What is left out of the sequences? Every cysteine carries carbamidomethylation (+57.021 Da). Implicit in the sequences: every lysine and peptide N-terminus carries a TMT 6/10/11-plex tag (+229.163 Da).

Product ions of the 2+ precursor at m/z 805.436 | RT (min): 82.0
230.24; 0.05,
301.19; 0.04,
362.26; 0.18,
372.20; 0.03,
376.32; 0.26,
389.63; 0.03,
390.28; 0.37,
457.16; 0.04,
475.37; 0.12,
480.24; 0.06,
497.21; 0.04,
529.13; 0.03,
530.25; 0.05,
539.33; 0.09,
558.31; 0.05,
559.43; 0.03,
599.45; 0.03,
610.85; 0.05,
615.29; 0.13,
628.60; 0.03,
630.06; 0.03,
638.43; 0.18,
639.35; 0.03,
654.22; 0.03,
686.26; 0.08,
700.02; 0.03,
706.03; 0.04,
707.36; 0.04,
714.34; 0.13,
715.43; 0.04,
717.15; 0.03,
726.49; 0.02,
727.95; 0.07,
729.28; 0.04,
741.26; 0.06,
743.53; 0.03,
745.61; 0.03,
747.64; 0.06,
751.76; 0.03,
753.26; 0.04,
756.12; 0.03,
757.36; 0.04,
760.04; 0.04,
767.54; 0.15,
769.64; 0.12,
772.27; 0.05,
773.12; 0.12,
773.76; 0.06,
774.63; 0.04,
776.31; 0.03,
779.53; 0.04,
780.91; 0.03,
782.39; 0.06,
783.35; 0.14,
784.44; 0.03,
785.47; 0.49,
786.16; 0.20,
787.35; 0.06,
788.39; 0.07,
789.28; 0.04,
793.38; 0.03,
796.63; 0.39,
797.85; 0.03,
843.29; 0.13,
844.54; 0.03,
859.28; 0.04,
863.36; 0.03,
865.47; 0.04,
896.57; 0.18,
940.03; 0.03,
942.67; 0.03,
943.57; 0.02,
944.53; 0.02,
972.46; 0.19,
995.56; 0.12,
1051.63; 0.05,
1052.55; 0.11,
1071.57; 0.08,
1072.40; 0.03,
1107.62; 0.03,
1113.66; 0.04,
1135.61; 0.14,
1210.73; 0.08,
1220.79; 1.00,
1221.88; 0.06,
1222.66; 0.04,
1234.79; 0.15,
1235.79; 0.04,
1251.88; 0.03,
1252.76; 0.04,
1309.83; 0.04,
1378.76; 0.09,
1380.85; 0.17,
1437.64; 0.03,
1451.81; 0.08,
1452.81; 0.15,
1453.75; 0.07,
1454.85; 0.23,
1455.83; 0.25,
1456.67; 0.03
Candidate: CPQVEEYVK (very high)
Modified residues: only the fixed ones | Chemical formula: C66[13C]8H118N14[15N]2O21S | Matched intensity: 42% | Cleavages seen: 7 of 8 | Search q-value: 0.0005 | From protein: Nucleolar GTP-binding protein 2 (PAPYR_4925, A0ABQ8UL22) | Precursor neutral mass: 1608.857 Da | Stretches of unproven order: P2-Q3
Fragment annotation:
a1	362.26
y1	376.32
b1	390.28
y2	475.37
y8(2+)	610.85
b3	615.29
y3	638.43
y3 M+1	639.35
b4	714.34
b4 M+1	715.43
y4	767.54
prec-H2O(2+)	796.63
y5	896.57
a6	944.53
b6	972.46
y6	995.56
b7	1135.61
y8	1220.79
y8 M+1	1221.88

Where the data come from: Taxonomy: Paratrimastix pyriformis. The sample: material: cells; tmt channels: differential centrifugation subcellular fractions (LOPIT). Enzyme used for proteolysis: trypsin. Note that the data were acquired on Orbitrap Fusion with CID fragmentation. Fragment tolerance: 0.5 m/z.